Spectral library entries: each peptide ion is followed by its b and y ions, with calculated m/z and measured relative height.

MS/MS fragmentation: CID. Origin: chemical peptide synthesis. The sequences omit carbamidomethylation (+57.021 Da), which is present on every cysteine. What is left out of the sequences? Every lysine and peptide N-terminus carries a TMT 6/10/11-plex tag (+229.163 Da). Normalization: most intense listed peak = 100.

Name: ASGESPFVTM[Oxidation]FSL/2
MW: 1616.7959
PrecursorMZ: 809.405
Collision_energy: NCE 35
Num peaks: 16
301.2073 2 b1
366.2024 5 y3
388.2393 1 b2
513.2377 7 y4
574.3034 18 b4
614.2854 46 y5
661.3354 41 b5
713.3538 11 y6
905.4566 21 b7
957.4750 32 y8
1004.5250 100 b8
1044.5071 12 y9
1105.5728 21 b9
1252.6082 18 b10
1317.6031 2 y12
1399.6765 1 b11

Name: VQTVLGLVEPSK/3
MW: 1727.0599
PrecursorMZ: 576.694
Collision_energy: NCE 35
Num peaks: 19
232.1575 3 y2 2+
280.6839 30 y3 2+
345.2052 9 y4 2+
376.2757 12 y1
394.7394 5 y5 2+
457.2972 3 b2
463.3078 10 y2
479.7922 1 y7 2+
558.3448 10 b3
560.3605 100 y3
585.8684 1 y9 2+
657.4133 5 b4
689.4031 28 y4
770.4974 8 b5
788.4716 5 y5
827.5188 16 b6
940.6029 15 b7
1039.6713 6 b8
1168.7139 8 b9

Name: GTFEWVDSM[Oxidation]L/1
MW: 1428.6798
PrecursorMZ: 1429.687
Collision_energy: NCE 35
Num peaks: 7
535.3077 4 b3
664.3503 25 b4
850.4297 27 b5
949.4981 34 b6
1064.5250 100 b7
1151.5570 24 b8
1298.5924 14 b9

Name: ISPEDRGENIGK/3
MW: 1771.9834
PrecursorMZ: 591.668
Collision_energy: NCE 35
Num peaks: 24
188.6415 1 y1 2+
343.2543 14 b1
376.2757 6 y1
430.2863 13 b2
433.2972 34 y2
464.2585 20 b6 2+
492.7692 2 b7 2+
501.7983 68 y7 2+
527.3391 3 b3
546.3813 10 y3
557.2905 22 b8 2+
559.3118 100 y8 2+
614.3120 7 b9 2+
623.8331 1 y9 2+
656.3817 41 b4
660.4242 18 y4
670.8540 3 b10 2+
672.3595 18 y10 2+
699.3647 5 b11 2+
715.8755 69 y11 2+
771.4086 28 b5
789.4668 2 y5
846.4882 15 y6
1002.5894 1 y7